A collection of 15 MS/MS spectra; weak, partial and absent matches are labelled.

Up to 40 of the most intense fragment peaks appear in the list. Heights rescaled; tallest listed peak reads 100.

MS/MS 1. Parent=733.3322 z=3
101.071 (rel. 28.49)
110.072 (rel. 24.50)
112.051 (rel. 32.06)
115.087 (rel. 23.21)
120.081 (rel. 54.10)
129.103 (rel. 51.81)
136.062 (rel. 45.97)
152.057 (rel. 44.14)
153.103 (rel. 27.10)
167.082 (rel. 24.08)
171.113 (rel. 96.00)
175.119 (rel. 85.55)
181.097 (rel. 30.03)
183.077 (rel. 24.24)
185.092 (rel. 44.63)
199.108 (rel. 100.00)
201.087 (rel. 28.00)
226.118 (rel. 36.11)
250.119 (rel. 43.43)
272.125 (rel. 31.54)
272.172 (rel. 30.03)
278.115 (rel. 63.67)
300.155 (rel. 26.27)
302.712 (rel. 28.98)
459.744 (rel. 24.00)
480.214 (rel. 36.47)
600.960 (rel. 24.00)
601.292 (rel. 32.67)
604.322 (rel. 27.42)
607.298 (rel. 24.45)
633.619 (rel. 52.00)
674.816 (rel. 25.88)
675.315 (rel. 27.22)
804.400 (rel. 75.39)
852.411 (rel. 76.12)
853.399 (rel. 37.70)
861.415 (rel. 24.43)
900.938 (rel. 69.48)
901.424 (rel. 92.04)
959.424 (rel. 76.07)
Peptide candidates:
1) TPTPPSTTSSGGRS[Phospho]PQEQFR 50%
2) TPTPPSTTSS[Phospho]GGRSPQEQFR 5%
3) other 45%
The peaks do not settle the modification site.
Annotation (best match): immonium Q = 101.071; immonium F = 120.081; a2 = 171.113; y1 = 175.119; b2-H2O = 181.097; b2 = 199.108; b3 = 300.155; y17³⁺ = 633.619; y6 = 804.400; b9-H2O = 852.411; y17-H3PO4²⁺ = 900.938

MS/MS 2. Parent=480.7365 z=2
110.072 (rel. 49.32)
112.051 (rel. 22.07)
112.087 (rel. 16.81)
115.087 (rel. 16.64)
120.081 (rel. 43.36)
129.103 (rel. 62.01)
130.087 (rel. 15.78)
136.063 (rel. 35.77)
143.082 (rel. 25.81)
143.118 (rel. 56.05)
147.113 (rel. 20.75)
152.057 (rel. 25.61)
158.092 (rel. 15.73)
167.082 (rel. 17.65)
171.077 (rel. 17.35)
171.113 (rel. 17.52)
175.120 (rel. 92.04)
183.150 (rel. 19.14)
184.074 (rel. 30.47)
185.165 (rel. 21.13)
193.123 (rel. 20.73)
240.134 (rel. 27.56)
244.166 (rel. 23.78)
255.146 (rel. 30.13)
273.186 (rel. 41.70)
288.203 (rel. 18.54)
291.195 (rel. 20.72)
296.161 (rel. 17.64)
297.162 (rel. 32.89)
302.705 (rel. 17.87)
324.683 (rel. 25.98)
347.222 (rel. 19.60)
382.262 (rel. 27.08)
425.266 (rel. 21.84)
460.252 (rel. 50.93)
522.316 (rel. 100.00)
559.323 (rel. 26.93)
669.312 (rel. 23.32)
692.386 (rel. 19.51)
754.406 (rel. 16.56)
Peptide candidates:
1) GLS[Phospho]TPHIR 50%
2) GLST[Phospho]PHIR 45%
The peaks do not settle the modification site.
Annotation (best match): immonium H = 110.072; immonium R-NH3 = 112.087; a2 = 143.118; y1-NH3 = 158.092; b2 = 171.113; y1 = 175.120; b3-H3PO4 = 240.134; y2 = 288.203; y3 = 425.266; y4 = 522.316; y6-H3PO4 = 692.386

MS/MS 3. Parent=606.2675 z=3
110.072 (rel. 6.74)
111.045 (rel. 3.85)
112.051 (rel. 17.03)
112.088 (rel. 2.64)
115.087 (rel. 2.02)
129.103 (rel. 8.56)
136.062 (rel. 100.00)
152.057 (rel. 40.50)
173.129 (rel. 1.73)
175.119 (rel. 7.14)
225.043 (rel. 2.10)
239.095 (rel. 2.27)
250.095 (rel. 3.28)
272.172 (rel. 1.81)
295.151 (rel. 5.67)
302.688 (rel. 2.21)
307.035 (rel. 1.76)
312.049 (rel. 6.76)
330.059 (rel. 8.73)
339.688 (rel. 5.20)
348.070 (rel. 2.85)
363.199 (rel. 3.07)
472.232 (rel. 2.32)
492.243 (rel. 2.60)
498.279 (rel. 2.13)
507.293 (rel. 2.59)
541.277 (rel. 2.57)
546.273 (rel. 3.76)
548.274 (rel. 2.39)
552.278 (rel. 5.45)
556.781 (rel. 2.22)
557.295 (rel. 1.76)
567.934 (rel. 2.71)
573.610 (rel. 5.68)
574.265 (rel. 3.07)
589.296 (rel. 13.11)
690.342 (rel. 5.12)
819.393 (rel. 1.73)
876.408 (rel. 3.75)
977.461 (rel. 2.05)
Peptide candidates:
1) S[Phospho]GSRKPM[Oxidation]TGETPETSR 60%
2) SGS[Phospho]RKPM[Oxidation]TGETPETSR 35%
The peaks do not settle the modification site.
Annotation (best match): immonium R-NH3 = 112.088; y1 = 175.119; y5²⁺ = 295.151; y3 = 363.199; y4 = 492.243; b5-H3PO4 = 498.279; precursor-H3PO4³⁺ = 573.610; y5 = 589.296; y6 = 690.342; y7 = 819.393; y8 = 876.408; y9 = 977.461

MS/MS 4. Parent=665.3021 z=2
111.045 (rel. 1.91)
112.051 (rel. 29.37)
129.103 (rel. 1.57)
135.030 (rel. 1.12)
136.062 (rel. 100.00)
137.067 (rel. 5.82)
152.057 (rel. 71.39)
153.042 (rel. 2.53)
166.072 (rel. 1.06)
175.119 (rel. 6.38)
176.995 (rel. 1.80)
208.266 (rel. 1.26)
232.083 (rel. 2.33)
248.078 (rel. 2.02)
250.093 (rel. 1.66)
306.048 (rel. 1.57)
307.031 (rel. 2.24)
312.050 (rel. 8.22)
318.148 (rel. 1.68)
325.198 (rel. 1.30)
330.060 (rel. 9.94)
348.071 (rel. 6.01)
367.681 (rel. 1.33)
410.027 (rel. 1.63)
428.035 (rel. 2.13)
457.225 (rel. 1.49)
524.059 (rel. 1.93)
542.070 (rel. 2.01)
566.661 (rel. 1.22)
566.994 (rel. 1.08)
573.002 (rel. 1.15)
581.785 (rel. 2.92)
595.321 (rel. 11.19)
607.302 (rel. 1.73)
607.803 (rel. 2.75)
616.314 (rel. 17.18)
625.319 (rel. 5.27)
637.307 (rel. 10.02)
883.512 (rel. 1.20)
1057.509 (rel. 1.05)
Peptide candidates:
1) PERGQS[Phospho]PPPER 90%
Modifications: phosphorylation on S6 | Intensity explained: 14%
Annotation: y1 = 175.119; b7-H3PO4²⁺ = 367.681; y5 = 595.321; precursor-H3PO4²⁺ = 616.314; b6-H3PO4 = 637.307; b10-H3PO4 = 1057.509

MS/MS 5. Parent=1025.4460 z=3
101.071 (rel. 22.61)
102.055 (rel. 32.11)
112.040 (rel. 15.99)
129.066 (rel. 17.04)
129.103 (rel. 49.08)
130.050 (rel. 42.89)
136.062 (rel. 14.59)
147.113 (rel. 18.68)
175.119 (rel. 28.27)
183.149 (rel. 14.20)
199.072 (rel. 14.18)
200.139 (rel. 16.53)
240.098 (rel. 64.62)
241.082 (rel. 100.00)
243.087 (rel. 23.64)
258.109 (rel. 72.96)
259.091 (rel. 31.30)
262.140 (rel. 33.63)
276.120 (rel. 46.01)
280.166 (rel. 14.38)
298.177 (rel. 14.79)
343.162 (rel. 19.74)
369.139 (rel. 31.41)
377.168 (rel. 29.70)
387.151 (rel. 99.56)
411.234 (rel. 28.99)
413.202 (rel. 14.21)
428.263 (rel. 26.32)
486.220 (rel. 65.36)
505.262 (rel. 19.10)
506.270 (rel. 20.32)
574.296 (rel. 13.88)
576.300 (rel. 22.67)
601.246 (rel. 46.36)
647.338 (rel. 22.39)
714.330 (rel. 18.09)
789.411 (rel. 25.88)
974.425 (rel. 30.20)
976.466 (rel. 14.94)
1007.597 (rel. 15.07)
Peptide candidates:
1) S[Phospho]EQVDLTTIPIS[Phospho]PEGGNTNGDAAAAKDDK 35%
2) SEQVDLTT[Phospho]IPIS[Phospho]PEGGNTNGDAAAAKDDK 10%
3) SEQVDLT[Phospho]TIPIS[Phospho]PEGGNTNGDAAAAKDDK 10%
4) SEQVDLTTIPIS[Phospho]PEGGNT[Phospho]NGDAAAAKDDK 5%
5) other 40%
The peaks do not settle the modification site.
Annotation (best match): immonium Q = 101.071; immonium E = 102.055; y1-H2O = 129.103; y1 = 147.113; b2-H3PO4 = 199.072; y2 = 262.140; y3 = 377.168; y4 = 505.262; y5 = 576.300; y6 = 647.338; y8 = 789.411

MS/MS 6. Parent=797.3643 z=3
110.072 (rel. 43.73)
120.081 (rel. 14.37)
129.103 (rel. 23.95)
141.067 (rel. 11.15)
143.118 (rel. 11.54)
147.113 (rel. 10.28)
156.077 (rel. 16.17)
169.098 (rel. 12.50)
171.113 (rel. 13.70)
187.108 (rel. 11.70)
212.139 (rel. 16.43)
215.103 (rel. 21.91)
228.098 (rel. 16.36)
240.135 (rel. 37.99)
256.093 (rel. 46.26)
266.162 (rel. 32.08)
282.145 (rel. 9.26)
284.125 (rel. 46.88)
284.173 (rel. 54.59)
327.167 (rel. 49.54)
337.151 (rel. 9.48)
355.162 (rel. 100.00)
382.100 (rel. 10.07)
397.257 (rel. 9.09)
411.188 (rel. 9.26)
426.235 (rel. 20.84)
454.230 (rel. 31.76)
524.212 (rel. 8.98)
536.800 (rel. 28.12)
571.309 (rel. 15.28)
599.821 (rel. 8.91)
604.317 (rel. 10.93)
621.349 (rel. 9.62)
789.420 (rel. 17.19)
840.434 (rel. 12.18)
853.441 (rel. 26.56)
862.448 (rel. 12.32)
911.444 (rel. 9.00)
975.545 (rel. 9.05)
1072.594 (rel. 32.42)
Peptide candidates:
1) VDS[Phospho]AVQGLEATS[Phospho]PPKESHIHK 95%
Modifications: phosphorylation on S3 and phosphorylation on S12 | Intensity explained: 59%
Annotation: immonium H = 110.072; y1-H2O = 129.103; internal AV-CO = 143.118; y1 = 147.113; internal AV = 171.113; a2 = 187.108; b2 = 215.103; y2-H2O = 266.162; b3-H3PO4 = 284.125; y2 = 284.173; b4-H3PO4 = 355.162; b3 = 382.100; y3 = 397.257; b5-H3PO4 = 454.230; y9²⁺ = 536.800; y10-H3PO4²⁺ = 571.309; y5-NH3 = 604.317; y5 = 621.349; y8 = 975.545; y9 = 1072.594

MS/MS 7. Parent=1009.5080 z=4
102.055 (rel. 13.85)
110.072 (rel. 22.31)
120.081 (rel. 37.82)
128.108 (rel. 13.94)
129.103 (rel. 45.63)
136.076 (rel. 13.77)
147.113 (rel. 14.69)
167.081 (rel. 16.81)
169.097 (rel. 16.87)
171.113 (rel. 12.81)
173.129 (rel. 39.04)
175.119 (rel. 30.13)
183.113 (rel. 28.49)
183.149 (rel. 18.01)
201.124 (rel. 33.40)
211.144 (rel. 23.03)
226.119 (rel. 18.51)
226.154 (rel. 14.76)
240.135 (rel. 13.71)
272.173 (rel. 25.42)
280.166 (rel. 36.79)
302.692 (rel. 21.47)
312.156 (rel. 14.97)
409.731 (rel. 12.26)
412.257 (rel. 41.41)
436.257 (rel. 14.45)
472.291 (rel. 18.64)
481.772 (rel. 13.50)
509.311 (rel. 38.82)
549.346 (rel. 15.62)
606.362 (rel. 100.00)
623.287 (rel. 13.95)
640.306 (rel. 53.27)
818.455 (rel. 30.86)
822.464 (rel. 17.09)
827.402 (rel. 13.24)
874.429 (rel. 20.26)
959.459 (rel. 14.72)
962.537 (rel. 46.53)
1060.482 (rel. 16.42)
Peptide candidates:
1) VTETESARPISSGGVEDEVAPTS[Phospho]PIKLEIPTSAPPPPAK 30%
2) VTETESARPIS[Phospho]SGGVEDEVAPTSPIKLEIPTSAPPPPAK 10%
3) VTETESARPISS[Phospho]GGVEDEVAPTSPIKLEIPTSAPPPPAK 10%
4) VTETESARPISSGGVEDEVAPT[Phospho]SPIKLEIPTSAPPPPAK 5%
5) other 45%
The peaks do not settle the modification site.
Annotation (best match): immonium E = 102.055; y1-H2O = 129.103; y1 = 147.113; a2 = 173.129; b2-H2O = 183.113; b2 = 201.124; b3-H2O = 312.156; y4 = 412.257; y10²⁺ = 481.772; y5 = 509.311; y6 = 606.362; b8 = 874.429; y10 = 962.537

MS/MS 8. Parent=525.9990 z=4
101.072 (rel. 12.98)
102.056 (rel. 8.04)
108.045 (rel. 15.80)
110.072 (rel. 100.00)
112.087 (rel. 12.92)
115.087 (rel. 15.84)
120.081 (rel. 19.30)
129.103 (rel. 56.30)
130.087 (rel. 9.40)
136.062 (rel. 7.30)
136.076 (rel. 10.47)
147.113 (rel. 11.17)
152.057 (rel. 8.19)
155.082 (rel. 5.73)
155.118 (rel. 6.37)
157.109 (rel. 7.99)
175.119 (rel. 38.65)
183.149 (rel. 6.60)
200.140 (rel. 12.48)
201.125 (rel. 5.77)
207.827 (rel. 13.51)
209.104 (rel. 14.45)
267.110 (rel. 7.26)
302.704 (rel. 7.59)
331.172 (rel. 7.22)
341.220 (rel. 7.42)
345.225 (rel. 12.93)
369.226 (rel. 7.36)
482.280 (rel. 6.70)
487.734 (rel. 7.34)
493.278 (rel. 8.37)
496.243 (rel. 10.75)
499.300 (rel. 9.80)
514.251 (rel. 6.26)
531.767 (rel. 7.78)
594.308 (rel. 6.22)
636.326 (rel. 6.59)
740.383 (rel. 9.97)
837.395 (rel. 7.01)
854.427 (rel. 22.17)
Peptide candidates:
1) KAS[Phospho]MNSIQVAHNSNGHGLR 70%
2) KASMNS[Phospho]IQVAHNSNGHGLR 25%
The peaks do not settle the modification site.
Annotation (best match): immonium Q = 101.072; immonium H = 110.072; immonium R-NH3 = 112.087; y1-H2O = 157.109; y1 = 175.119; b2 = 200.140; internal SI = 201.125; internal AH = 209.104; y9³⁺ = 331.172; internal IQV = 341.220; y3 = 345.225; y4 = 482.280; y9-NH3²⁺ = 487.734; y9²⁺ = 496.243; b5-H3PO4 = 514.251; y10²⁺ = 531.767; y6-NH3 = 636.326; y7 = 740.383; y8-NH3 = 837.395; y8 = 854.427

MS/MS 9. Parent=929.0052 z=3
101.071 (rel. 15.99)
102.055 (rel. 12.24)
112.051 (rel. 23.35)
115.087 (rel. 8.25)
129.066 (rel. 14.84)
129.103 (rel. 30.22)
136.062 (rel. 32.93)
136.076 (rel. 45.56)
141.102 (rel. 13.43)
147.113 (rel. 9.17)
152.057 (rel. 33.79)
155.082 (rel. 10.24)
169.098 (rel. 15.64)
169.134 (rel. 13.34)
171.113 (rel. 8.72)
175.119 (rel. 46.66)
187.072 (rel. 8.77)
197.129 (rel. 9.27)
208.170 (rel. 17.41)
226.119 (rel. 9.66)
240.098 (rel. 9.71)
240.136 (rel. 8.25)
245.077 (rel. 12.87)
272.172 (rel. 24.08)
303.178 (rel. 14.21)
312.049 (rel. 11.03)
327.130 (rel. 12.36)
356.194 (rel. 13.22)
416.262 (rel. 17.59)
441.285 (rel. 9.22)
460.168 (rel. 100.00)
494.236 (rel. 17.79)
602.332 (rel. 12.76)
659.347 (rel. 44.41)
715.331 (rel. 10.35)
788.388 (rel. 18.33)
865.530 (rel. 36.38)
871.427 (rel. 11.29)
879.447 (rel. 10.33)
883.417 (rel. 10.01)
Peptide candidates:
1) GAASS[Phospho]GVEDEDDDYDEDM[Oxidation]EGGELQR 35%
2) GAAS[Phospho]SGVEDEDDDYDEDM[Oxidation]EGGELQR 30%
3) GAASSGVEDEDDDY[Phospho]DEDM[Oxidation]EGGELQR 25%
The peaks do not settle the modification site.
Annotation (best match): a2 = 101.071; immonium E = 102.055; b2 = 129.066; immonium Y = 136.076; y1 = 175.119; y2 = 303.178; y3 = 416.262; y5 = 602.332; y6 = 659.347; y7 = 788.388; y8-CH4SO = 871.427

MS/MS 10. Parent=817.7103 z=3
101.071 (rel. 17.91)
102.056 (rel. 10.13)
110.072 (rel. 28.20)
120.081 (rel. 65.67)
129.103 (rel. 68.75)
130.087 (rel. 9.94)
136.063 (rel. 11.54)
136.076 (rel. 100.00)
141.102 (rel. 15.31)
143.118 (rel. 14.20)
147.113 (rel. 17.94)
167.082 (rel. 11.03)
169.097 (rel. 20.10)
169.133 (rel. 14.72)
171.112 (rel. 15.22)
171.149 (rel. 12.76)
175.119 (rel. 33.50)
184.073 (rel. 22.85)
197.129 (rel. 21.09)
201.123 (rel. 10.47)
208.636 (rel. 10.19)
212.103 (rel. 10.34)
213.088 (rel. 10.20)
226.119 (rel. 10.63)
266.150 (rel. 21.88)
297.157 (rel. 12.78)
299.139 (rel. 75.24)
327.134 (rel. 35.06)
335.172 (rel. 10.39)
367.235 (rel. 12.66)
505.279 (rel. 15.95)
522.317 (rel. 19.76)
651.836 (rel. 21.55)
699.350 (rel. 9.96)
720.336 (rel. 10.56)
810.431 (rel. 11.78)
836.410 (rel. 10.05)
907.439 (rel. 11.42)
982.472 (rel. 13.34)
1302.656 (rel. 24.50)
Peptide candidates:
1) YYASS[Phospho]PVVAMPAQVAHNFSFGK 75%
2) YYAS[Phospho]SPVVAMPAQVAHNFSFGK 15%
The peaks do not settle the modification site.
Annotation (best match): immonium Q = 101.071; immonium H = 110.072; immonium F = 120.081; y1-H2O = 129.103; y1-NH3 = 130.087; immonium Y = 136.076; internal PA-CO = 141.102; internal VA-CO = 143.118; y1 = 147.113; internal PA = 169.097; internal PV-CO = 169.133; internal VA = 171.112; internal PV = 197.129; internal PAQ = 297.157; a2 = 299.139; b2 = 327.134; internal PVVA = 367.235; y12²⁺ = 651.836; y6 = 699.350; y7 = 836.410; y8 = 907.439; y12 = 1302.656

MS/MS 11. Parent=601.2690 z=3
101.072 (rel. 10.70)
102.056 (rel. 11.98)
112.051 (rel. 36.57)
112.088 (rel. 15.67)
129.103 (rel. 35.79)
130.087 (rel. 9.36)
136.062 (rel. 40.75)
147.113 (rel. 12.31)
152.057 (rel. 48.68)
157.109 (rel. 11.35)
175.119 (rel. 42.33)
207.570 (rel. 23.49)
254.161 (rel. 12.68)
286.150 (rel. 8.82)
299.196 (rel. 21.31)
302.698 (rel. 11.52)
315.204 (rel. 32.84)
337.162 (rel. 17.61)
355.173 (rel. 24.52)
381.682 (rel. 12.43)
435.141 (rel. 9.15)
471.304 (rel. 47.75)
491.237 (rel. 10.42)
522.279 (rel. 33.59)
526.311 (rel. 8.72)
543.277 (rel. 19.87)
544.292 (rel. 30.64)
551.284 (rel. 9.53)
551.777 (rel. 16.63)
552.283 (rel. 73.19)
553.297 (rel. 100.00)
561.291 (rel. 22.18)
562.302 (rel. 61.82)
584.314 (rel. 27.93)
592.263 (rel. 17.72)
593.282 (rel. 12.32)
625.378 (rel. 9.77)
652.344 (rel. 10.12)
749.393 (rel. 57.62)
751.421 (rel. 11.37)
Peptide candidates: no reliable match

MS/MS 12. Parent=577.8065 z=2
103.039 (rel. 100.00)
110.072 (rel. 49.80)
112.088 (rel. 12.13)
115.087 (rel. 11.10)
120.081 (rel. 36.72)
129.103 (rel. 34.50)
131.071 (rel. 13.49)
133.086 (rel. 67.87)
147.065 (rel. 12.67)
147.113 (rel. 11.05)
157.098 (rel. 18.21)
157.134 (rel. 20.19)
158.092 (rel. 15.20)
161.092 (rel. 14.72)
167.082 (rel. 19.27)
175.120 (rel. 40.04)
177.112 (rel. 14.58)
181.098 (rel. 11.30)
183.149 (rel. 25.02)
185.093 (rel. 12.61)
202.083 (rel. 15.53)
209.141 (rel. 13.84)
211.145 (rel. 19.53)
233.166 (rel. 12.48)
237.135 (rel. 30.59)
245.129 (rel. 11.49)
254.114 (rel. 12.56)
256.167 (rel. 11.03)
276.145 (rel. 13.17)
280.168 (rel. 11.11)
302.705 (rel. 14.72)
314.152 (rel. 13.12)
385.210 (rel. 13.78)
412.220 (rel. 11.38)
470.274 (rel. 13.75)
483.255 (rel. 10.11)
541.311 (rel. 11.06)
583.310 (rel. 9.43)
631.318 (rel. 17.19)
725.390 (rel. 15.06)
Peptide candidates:
1) VGVEPTPLSNAA 90%
Modifications: none | Intensity explained: 12%
Annotation: a2 = 129.103; b2 = 157.098; y2 = 161.092; b3 = 256.167; b4 = 385.210; b6 = 583.310

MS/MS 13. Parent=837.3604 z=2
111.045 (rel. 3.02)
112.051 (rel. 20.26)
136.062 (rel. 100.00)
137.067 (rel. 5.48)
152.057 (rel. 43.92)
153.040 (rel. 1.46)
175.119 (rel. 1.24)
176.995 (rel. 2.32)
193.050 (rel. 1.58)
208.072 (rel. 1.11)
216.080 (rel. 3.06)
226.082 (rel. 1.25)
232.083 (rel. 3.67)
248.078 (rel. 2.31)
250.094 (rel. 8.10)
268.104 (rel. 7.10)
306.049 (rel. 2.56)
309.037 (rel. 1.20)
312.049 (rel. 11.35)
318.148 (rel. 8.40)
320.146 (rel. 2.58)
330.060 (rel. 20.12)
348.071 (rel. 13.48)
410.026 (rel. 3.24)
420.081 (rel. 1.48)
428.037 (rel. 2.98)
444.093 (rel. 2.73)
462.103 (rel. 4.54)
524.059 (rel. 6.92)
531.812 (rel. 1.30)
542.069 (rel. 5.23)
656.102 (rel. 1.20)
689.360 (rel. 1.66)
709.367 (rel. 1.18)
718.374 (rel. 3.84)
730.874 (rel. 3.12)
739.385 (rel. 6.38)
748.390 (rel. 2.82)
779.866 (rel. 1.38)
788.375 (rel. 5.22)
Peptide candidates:
1) SGRPRS[Phospho]PS[Phospho]PGASTTR 30%
2) S[Phospho]GRPRSPS[Phospho]PGASTTR 15%
3) S[Phospho]GRPRS[Phospho]PSPGASTTR 10%
4) other 45%
The peaks do not settle the modification site.
Annotation (best match): y1 = 175.119; y7 = 689.360; precursor-H3PO4²⁺ = 788.375

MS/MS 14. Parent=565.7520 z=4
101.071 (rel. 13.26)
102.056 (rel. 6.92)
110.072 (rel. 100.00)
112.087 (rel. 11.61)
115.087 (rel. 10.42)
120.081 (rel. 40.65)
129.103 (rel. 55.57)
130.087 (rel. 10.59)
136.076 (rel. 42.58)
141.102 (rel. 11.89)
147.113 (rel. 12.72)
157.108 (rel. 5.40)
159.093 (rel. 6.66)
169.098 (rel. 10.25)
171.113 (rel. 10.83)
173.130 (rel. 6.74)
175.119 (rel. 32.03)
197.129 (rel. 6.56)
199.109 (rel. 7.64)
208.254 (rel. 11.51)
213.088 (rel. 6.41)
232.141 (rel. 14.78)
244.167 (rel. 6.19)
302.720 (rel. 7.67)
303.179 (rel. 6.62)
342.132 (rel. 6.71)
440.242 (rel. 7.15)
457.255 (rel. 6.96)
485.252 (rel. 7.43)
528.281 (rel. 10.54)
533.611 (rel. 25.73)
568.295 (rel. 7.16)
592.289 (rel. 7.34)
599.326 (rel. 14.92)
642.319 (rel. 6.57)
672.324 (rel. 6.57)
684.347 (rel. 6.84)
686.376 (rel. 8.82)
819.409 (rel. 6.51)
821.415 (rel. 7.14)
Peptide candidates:
1) TPAWHSGSRT[Phospho]PAPDSFGHGSK 20%
2) TPAWHS[Phospho]GSRTPAPDSFGHGSK 15%
3) TPAWHSGS[Phospho]RTPAPDSFGHGSK 10%
4) TPAWHSGSRTPAPDS[Phospho]FGHGSK 10%
5) other 45%
The peaks do not settle the modification site.
Annotation (best match): immonium H = 110.072; immonium R-NH3 = 112.087; immonium F = 120.081; y1-H2O = 129.103; y1-NH3 = 130.087; y1 = 147.113; immonium W = 159.093; a2 = 171.113; b2 = 199.109; y5 = 485.252

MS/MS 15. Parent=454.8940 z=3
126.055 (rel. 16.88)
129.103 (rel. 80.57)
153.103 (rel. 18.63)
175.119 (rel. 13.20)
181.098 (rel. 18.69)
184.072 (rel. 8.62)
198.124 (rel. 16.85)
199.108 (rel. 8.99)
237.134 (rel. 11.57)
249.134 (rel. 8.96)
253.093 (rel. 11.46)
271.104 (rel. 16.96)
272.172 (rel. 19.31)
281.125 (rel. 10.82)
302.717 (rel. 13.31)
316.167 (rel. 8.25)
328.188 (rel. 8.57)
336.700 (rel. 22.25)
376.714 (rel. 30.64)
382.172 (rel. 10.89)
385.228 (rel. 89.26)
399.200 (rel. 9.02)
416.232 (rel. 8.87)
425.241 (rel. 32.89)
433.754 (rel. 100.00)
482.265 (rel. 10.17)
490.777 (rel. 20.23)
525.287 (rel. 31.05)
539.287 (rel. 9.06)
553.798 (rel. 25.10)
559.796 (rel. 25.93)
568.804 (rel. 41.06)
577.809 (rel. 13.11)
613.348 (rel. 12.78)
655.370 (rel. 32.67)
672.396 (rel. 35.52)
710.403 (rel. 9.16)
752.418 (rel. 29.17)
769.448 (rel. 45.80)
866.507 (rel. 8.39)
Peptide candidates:
1) KSS[Phospho]NPPPFRPR 98%
Modifications: phosphorylation on S3 | Intensity explained: 64%
Annotation: y1 = 175.119; b2-H2O = 198.124; b2-NH3 = 199.108; y2 = 272.172; y5-NH3²⁺ = 328.188; y5²⁺ = 336.700; y6-NH3²⁺ = 376.714; y6²⁺ = 385.228; b4-H3PO4 = 399.200; y7-NH3²⁺ = 425.241; y7²⁺ = 433.754; y8-NH3²⁺ = 482.265; y8²⁺ = 490.777; y9-H3PO4²⁺ = 525.287; y10-H3PO4²⁺ = 568.804; y5-NH3 = 655.370; y5 = 672.396; y6-NH3 = 752.418; y6 = 769.448; y7 = 866.507

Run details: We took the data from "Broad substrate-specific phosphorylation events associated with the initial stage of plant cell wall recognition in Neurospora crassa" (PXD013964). The biological material was derived from Neurospora crassa. Cleavage enzyme: trypsin. Instrument for these spectra: Q Exactive.